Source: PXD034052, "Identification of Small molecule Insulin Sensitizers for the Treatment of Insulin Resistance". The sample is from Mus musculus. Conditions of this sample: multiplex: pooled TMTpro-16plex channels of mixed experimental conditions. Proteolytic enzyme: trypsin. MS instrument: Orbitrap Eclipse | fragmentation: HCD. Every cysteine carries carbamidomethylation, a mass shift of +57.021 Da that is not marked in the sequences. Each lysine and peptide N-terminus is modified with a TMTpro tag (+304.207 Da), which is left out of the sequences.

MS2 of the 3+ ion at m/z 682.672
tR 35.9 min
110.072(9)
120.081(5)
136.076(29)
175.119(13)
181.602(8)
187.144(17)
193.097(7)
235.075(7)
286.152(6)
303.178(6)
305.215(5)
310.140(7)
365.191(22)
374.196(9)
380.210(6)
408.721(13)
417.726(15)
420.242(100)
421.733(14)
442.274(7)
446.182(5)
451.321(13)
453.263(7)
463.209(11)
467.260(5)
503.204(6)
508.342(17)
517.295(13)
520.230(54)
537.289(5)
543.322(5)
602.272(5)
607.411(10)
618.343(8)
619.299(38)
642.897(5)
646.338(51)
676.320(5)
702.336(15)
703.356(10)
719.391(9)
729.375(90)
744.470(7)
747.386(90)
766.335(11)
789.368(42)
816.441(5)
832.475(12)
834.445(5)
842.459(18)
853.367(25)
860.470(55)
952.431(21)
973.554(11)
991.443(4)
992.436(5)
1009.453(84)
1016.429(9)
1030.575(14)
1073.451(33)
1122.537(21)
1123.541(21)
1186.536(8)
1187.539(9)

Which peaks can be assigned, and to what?
420.242 -> b1, 729.375 -> b4-18, 747.386 -> b4, 1009.453 -> y9-64, 860.470 -> b5, 520.230 -> y4, 646.338 -> b3, 789.368 -> y7-64, 619.299 -> y5, 1073.451 -> y9, 136.076 -> imm Y, 853.367 -> y7, 952.431 -> y8-64, 1123.541 -> y10-64 13C, 1122.537 -> y10-64, 842.459 -> b5-18, 702.336 -> y6-64, 1030.575 -> b7, 175.119 -> y1, 517.295 -> b2, 832.475 -> a5, 766.335 -> y6, 463.209 -> y3, 973.554 -> b6, 1016.429 -> y8, 719.391 -> a4, 1187.539 -> y10 13C, 618.343 -> a3, 1186.536 -> y10, 235.075 -> internal SM[+15.9949], 503.204 -> y4-17, 303.178 -> y2, 286.152 -> y2-17, 446.182 -> y3-17, 305.215 -> tag ion, 602.272 -> y5-17

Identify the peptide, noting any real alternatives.
DPETLLGYSM[+15.9949]VGCQR (prob. 99%)

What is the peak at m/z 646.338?
The m/z 646.338 peak is b3, meaning the first 3 residues (DPE), charge 1+.

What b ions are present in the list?
b1, b2, b3, b4, b5, b6 and b7.

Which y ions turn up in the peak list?
y1, y2, y3, y4, y5, y6, y7, y8, y9 and y10.